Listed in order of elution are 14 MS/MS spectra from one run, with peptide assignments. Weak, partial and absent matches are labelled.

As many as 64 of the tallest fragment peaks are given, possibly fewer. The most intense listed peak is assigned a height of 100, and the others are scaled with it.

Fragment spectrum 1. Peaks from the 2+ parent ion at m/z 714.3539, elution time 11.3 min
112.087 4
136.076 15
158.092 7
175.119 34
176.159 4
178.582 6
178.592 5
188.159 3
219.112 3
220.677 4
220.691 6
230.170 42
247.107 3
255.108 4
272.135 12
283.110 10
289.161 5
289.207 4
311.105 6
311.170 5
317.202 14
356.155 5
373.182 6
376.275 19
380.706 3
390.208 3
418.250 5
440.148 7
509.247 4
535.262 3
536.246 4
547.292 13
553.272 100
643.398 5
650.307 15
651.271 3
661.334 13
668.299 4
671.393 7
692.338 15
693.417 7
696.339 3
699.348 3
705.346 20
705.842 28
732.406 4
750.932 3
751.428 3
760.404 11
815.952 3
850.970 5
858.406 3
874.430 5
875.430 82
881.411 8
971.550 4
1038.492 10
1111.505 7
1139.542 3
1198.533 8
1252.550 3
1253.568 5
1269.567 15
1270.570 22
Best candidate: (tmt)-STENVDYTNR [confident]
What each peak is: y1 at 175.119, y2 at 289.161, y3 at 390.208, y4 at 553.272, y5 at 668.299, y7 at 881.411, y9 at 1111.505, b1 at 317.202, b2 at 418.250, b3 at 547.292, b4 at 661.334, b5 at 760.404, b6 at 875.430, b7 at 1038.492, b8 at 1139.542, y1-NH3 at 158.092, y2-NH3 at 272.135, y3-NH3 at 373.182, y4-H2O at 535.262, y4-NH3 at 536.246, y5-NH3 at 651.271, b6-NH3 at 858.406, a1 at 289.207, a5 at 732.406, parent-H2O^2+ at 705.346, parent-NH3^2+ at 705.842, immonium R-NH3 at 112.087, immonium Y at 136.076, tag ion at 230.170

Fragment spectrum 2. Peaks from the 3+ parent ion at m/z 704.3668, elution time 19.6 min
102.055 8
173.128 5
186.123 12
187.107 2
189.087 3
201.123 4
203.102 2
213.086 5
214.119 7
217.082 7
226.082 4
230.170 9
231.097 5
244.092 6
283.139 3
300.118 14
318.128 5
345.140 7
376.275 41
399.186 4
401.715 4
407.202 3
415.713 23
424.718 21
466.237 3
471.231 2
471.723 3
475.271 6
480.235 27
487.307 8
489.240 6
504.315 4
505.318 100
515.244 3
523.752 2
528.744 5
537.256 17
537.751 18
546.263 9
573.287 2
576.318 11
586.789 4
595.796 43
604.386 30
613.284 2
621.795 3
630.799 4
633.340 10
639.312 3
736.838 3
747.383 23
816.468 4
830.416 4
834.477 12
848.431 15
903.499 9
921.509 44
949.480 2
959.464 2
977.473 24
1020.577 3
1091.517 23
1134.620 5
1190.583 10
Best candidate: (tmt)-GSTTGNTENVSETVEK(tmt) [confident]
What each peak is: y1 at 376.275, y2 at 505.318, y3 at 604.386, y5 at 834.477, y6 at 921.509, y7 at 1020.577, y8 at 1134.620, b3 at 475.271, b4 at 576.318, b5 at 633.340, b6 at 747.383, b7 at 848.431, b8 at 977.473, b9 at 1091.517, b10 at 1190.583, y2-H2O at 487.307, y5-H2O at 816.468, y6-H2O at 903.499, b7-H2O at 830.416, b8-H2O at 959.464, a8 at 949.480, int(TV-CO) at 173.128, int(NV-CO) at 186.123, int(VS) at 187.107, int(ST) at 189.087, int(TV) at 201.123, int(TT) at 203.102, int(TE-H2O) at 213.086, int(NV) at 214.119, int(SE) at 217.082, int(EN-H2O) at 226.082, int(TE) at 231.097, int(EN) at 244.092, int(SET-H2O) at 300.118, int(SET) at 318.128, int(NTE) at 345.140, immonium E at 102.055, tag ion at 230.170

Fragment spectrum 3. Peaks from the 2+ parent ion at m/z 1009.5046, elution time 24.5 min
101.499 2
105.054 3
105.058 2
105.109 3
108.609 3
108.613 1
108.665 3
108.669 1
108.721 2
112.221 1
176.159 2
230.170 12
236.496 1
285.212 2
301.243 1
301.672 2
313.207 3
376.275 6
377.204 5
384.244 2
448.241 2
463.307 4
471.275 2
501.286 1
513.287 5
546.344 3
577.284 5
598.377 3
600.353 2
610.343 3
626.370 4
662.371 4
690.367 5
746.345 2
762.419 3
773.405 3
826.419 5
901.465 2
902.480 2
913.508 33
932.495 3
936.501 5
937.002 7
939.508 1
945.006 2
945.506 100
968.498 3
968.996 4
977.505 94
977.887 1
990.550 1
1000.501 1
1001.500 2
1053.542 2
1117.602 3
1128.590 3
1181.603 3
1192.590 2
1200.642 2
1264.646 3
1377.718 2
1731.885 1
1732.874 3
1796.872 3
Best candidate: (tmt)-M(diox)AEIMGANISEM(ox)SK(tmt) [doubtful] / (tmt)-MAEIM(diox)GANISEM(ox)SK(tmt) [doubtful]
What each peak is, taking the likeliest candidate: y1 at 376.275, y2 at 463.307, y3 at 610.343, y5 at 826.419, y6 at 939.508, y7 at 1053.542, y9 at 1181.603, b9 at 1192.590, y3-CH4SO at 546.344, y5-CH4SO at 762.419, y9-CH4SO at 1117.602, parent-CH4SO^2+ at 977.505, parent-H2O^2+ at 1000.501, tag ion at 230.170

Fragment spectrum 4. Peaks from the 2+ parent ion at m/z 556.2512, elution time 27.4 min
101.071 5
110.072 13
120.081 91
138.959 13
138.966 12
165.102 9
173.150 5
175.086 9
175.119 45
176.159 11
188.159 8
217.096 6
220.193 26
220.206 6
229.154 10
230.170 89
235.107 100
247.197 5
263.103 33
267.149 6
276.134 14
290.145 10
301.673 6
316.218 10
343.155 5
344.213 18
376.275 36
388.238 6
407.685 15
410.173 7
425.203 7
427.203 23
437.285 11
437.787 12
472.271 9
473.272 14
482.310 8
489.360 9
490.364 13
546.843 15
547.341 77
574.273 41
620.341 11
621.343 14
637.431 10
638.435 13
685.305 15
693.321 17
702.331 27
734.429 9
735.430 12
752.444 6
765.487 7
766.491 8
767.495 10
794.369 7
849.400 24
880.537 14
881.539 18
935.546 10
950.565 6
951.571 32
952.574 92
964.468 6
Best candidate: DFFQFHDR [confident]
What each peak is: y1 at 175.119, y2 at 290.145, y3 at 427.203, y4 at 574.273, y5 at 702.331, y6 at 849.400, y6^2+ at 425.203, b2 at 263.103, b3 at 410.173, y5-NH3^2+ at 343.155, a2 at 235.107, immonium Q at 101.071, immonium H at 110.072, immonium F at 120.081

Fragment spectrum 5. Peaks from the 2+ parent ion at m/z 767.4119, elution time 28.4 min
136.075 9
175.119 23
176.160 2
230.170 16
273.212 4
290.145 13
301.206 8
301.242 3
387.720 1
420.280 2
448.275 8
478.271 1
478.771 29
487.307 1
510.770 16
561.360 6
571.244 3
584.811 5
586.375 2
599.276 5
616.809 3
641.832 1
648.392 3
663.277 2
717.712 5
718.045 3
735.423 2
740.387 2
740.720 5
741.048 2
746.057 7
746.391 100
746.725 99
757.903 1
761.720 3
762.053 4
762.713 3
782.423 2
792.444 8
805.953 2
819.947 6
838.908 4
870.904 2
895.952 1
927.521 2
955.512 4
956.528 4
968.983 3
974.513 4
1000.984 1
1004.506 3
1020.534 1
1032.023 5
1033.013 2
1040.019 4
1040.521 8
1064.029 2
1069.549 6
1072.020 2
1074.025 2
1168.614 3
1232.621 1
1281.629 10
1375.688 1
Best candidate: (tmt)-SAVVEELQSEGR isolated at M+1 [doubtful] / (tmt)-WAQALREMSGR [doubtful]
What each peak is, taking the likeliest candidate: y1 at 175.119, b3 at 487.307, b4 at 586.375, parent-H2O^2+ at 757.903, tag ion at 230.170

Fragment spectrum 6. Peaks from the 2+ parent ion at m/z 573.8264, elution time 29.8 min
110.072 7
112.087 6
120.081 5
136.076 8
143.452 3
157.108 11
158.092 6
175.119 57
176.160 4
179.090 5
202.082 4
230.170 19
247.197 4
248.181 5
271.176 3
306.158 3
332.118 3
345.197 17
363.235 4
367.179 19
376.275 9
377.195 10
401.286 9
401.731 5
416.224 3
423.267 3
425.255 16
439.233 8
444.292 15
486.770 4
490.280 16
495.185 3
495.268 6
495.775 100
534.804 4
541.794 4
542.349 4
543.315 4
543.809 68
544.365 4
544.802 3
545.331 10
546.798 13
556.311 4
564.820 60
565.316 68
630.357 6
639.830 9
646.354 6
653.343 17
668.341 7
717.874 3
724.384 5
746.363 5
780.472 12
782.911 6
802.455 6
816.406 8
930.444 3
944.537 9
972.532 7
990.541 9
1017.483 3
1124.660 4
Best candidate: (tmt)-DLHELLR, carrying a sodium ion in place of a proton (+21.982 Da) at an undetermined site [leaning]
What each peak is: y1 at 175.119, y3 at 401.286, y6 at 802.455, y6^2+ at 401.731, b1 at 345.197, b4 at 746.363, b6 at 972.532, b6^2+ at 486.770, y1-H2O at 157.108, y1-NH3 at 158.092, y2-NH3 at 271.176, a6 at 944.537, parent-H2O^2+ at 564.820, parent-NH3^2+ at 565.316, immonium H at 110.072, immonium R-NH3 at 112.087, tag ion at 230.170

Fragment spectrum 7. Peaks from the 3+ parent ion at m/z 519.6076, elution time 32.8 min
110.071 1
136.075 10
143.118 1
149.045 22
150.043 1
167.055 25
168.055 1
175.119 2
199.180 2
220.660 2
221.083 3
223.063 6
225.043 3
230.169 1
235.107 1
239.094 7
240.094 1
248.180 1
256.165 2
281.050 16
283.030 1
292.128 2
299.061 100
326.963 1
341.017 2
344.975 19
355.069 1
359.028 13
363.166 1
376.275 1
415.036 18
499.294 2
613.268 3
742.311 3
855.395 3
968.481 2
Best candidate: LGYAAIIIEGEHDR [fairly confident]
What each peak is: y1 at 175.119, y5 at 613.268, y6 at 742.311, y7 at 855.395, y8 at 968.481, a2 at 143.118, immonium H at 110.071, immonium Y at 136.075

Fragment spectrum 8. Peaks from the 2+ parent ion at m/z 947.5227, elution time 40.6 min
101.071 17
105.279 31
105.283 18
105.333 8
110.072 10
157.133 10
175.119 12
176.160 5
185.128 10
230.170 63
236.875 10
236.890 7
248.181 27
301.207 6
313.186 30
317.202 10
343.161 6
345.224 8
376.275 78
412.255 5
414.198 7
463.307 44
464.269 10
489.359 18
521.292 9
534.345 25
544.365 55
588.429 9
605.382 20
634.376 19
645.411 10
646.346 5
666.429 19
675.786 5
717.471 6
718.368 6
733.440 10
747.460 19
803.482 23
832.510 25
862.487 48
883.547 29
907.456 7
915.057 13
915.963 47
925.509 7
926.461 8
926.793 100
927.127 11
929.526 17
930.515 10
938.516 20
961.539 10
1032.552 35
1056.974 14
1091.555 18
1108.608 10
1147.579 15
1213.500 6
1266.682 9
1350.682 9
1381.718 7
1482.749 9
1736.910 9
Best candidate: (tmt)-SFGLLN(deam)GGDSATPAK(tmt) [confident]
What each peak is: y1 at 376.275, y3 at 544.365, y4 at 645.411, y6 at 803.482, y9 at 1032.552, y10 at 1147.579, b1 at 317.202, b2 at 464.269, b3 at 521.292, b4 at 634.376, b5 at 747.460, b6 at 862.487, b9 at 1091.555, b12 at 1350.682, parent-H2O^2+ at 938.516, int(LN(deam)GG) at 343.161, tag ion at 230.170

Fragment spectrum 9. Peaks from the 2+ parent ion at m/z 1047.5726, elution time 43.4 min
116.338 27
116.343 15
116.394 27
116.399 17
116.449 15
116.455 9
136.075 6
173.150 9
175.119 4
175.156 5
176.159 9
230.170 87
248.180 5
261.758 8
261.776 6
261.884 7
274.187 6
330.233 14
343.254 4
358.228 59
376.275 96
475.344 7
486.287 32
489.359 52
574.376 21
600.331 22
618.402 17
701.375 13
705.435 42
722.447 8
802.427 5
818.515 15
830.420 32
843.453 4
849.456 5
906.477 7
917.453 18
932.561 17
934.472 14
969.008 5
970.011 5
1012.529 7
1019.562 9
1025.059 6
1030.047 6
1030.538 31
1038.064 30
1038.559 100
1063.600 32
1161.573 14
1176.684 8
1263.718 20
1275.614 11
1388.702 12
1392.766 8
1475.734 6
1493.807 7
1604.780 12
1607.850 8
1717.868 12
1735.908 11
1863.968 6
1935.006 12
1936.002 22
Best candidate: (tmt)-QQNTESIMNLSELK(tmt) isolated at M+1 [confident]
What each peak is: y1 at 376.275, y2 at 489.359, y3 at 618.402, y4 at 705.435, y5 at 818.515, y6 at 932.561, y7 at 1063.600, y8 at 1176.684, y9 at 1263.718, y10 at 1392.766, y11 at 1493.807, y12 at 1607.850, y13 at 1735.908, b1 at 358.228, b2 at 486.287, b3 at 600.331, b4 at 701.375, b5 at 830.420, b6 at 917.453, b7 at 1030.538, b8 at 1161.573, b9 at 1275.614, b10 at 1388.702, b11 at 1475.734, b12 at 1604.780, b13 at 1717.868, b7-H2O at 1012.529, a1 at 330.233, a5 at 802.427, parent-H2O^2+ at 1038.064, parent-NH3^2+ at 1038.559, tag ion at 230.170

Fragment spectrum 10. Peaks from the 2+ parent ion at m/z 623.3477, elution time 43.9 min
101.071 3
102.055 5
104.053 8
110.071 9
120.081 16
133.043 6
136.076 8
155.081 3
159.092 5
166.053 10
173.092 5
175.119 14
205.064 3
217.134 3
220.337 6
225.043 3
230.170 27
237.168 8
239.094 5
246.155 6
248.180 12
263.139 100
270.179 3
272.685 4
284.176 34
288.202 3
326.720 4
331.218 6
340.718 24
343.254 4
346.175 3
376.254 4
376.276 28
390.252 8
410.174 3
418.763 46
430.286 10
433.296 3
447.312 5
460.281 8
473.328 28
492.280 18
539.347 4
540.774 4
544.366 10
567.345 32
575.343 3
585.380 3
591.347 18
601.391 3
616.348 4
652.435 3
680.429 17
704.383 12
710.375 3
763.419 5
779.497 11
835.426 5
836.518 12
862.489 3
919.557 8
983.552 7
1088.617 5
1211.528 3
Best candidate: (tmt)-TVHLVGM(ox)PF [confident]
What each peak is: y2 at 263.139, y3 at 410.174, b1 at 331.218, b2 at 430.286, b3 at 567.345, b4 at 680.429, b4^2+ at 340.718, b5 at 779.497, b5^2+ at 390.252, b6 at 836.518, b6^2+ at 418.763, b7 at 983.552, b7^2+ at 492.280, y3-CH4SO at 346.175, b7-CH4SO at 919.557, a3 at 539.347, a4 at 652.435, parent-CH4SO^2+ at 591.347, int(GM(ox)) at 205.064, int(LVG) at 270.179, immonium M at 104.053, immonium H at 110.071, immonium F at 120.081, tag ion at 230.170

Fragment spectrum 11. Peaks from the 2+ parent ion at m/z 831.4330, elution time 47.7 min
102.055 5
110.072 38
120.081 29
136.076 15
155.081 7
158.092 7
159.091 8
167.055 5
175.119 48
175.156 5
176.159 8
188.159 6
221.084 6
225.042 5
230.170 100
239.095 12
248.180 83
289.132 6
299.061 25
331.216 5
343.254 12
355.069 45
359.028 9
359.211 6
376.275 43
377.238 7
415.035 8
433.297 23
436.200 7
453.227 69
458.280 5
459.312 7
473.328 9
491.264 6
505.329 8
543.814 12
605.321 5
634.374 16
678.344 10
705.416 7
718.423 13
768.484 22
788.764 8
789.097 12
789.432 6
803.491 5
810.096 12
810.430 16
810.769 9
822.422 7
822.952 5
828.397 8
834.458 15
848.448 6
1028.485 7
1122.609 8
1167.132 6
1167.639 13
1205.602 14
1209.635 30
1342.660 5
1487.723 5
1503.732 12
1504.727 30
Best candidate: (tmt)-KFEAEFLDFMR [tentative] / K(tmt)FEAEFLDFMR [doubtful]
What each peak is, taking the likeliest candidate: y1 at 175.119, y3 at 453.227, y6 at 828.397, y8 at 1028.485, b2 at 505.329, b3 at 634.374, b4 at 705.416, b5 at 834.458, b6^2+ at 491.264, b8 at 1209.635, b8^2+ at 605.321, y1-NH3 at 158.092, y2-NH3 at 289.132, y3-NH3 at 436.200, parent-H2O^2+ at 822.422, immonium E at 102.055, immonium F at 120.081, tag ion at 230.170

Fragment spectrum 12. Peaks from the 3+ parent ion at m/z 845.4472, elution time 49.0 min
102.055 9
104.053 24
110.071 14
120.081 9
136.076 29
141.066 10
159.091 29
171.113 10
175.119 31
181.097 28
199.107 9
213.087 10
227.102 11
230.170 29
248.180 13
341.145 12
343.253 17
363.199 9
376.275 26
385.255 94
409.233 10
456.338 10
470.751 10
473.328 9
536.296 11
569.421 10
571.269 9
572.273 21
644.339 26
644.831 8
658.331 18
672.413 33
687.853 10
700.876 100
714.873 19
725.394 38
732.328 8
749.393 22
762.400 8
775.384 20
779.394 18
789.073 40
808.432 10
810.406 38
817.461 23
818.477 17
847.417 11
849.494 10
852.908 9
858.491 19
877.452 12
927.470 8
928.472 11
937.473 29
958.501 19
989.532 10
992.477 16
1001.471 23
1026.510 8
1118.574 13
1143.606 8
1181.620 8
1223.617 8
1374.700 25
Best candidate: (tmt)-LYLETM(ox)ENIYSNPNTEK(tmt) isolated at M+1 [doubtful] / (tmt)-LLDGEADVGPVWATEAAHARAR [doubtful]
What each peak is, taking the likeliest candidate: y1 at 376.275, y5 at 817.461, y5^2+ at 409.233, b1 at 343.253, b5 at 849.494, immonium E at 102.055, immonium M at 104.053, immonium Y at 136.076, tag ion at 230.170

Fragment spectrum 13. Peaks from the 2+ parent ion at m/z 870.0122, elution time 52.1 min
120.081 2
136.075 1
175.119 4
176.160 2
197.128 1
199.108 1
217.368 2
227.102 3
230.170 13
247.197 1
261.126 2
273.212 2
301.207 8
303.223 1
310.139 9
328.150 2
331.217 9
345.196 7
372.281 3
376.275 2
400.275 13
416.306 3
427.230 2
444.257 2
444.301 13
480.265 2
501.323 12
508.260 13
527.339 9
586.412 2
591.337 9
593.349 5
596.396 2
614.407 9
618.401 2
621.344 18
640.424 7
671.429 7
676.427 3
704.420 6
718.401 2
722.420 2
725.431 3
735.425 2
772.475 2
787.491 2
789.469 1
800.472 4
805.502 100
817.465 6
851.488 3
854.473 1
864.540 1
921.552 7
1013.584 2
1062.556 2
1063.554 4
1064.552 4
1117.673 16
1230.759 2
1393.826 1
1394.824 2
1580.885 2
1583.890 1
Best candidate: (tmt)-DYLPVPVPLAPTAR isolated at M+1 [confident]
What each peak is: y1 at 175.119, y4 at 444.257, y7 at 725.431, y9 at 921.552, y11 at 1117.673, y12 at 1230.759, y13 at 1393.826, b1 at 345.196, b2 at 508.260, b3 at 621.344, b4 at 718.401, b5 at 817.465, b7 at 1013.584, y4-NH3 at 427.230, a2 at 480.265, a3 at 593.349, a5 at 789.469, immonium Y at 136.075, tag ion at 230.170, y13 M+1 at 1394.824

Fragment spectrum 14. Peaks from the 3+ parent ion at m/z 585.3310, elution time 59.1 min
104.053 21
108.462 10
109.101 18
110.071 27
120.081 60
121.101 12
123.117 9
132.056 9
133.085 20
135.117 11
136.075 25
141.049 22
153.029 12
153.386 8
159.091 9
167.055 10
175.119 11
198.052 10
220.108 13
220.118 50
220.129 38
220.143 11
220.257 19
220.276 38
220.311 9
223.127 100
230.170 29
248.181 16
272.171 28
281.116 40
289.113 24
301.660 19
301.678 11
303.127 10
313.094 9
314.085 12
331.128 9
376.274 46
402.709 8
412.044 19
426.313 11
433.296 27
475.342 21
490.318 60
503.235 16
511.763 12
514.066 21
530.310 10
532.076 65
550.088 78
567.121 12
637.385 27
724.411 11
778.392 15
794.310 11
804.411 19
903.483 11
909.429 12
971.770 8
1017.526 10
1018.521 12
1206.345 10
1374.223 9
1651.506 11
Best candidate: (tmt)-DAISGMVGGVFGGK(tmt) isolated at M+1 [confident]
What each peak is: y1 at 376.274, y2 at 433.296, y3 at 490.318, y4 at 637.385, b6 at 804.411, b7 at 903.483, b9 at 1017.526, immonium M at 104.053, immonium F at 120.081, tag ion at 230.170, b9 M+1 at 1018.521

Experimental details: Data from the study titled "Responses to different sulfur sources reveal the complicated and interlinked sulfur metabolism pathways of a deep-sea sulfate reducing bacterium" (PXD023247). The sample was sourced from Oceanidesulfovibrio marinus. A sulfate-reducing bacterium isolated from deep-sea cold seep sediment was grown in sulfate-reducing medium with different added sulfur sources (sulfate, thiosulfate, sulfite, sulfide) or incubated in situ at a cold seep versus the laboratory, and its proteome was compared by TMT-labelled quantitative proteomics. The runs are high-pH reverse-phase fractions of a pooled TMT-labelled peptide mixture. The sample: run type: fraction series; strain: CS1; material: cells. Proteolytic enzyme: trypsin. Precursors were fragmented using HCD; instrument: Q Exactive Plus.